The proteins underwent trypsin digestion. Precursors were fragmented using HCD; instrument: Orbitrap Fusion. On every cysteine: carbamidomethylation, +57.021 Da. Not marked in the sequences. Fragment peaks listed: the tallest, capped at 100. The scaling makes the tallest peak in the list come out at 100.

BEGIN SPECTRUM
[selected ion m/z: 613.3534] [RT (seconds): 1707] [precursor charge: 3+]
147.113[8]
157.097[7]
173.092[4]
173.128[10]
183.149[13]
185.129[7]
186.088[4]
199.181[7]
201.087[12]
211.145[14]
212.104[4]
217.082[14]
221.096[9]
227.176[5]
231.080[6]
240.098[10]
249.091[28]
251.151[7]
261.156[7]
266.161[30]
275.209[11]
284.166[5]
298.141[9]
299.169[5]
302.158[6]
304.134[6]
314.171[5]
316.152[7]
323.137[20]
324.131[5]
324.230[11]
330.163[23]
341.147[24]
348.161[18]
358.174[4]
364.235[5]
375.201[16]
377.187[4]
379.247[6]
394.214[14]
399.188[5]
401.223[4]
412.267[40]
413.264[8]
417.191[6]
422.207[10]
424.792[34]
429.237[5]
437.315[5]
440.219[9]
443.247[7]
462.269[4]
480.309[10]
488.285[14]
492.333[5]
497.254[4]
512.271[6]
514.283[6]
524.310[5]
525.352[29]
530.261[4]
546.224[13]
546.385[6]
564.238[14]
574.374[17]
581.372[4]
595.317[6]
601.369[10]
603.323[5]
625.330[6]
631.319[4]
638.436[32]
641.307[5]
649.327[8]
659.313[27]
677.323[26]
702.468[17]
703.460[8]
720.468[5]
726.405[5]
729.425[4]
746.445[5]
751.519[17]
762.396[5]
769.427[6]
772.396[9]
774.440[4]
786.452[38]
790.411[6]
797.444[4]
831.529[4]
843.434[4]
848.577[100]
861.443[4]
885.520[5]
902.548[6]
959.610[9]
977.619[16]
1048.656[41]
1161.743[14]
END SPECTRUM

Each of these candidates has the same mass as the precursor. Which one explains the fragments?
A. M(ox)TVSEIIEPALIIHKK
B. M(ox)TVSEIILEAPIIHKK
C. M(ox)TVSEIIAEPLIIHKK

C
Ion matches (b and y): 14 for A, 13 for B and 18 for C.

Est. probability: 0.99
Matched peaks: y1 147.113, int(AE-CO) 173.092, int(PL-CO) 183.149, int(IA) 185.129, int(II-CO) 199.181, int(AE) 201.087, int(PL) 211.145, int(SE) 217.082, a2 221.096, int(II) 227.176, b2-H2O 231.080, b2 249.091, int(IH) 251.151, int(HK) 266.161, y2 275.209, int(AEP) 298.141, int(IAE) 314.171, int(VSE) 316.152, int(PLI) 324.230, b3 348.161, int(IIH) 364.235, int(IHK) 379.247, y3 412.267, y7 2+ 424.792, int(VSEI) 429.237, int(PLII) 437.315, y8-H2O 2+ 480.309, int(IIHK) 492.333, y4 525.352, b5-H2O 546.224, b5 564.238, int(PLIIH) 574.374, y10 2+ 581.372, y5 638.436, a6 649.327, b6-H2O 659.313, b6 677.323, int(PLIIHK) 702.468, b7-CH4SO 726.405, y6 751.519, b7-H2O 772.396, b7 790.411, b8-CH4SO 797.444, b8-H2O 843.434, y7 848.577, b8 861.443, y8-H2O 959.610, y8 977.619, y9 1048.656, y10 1161.743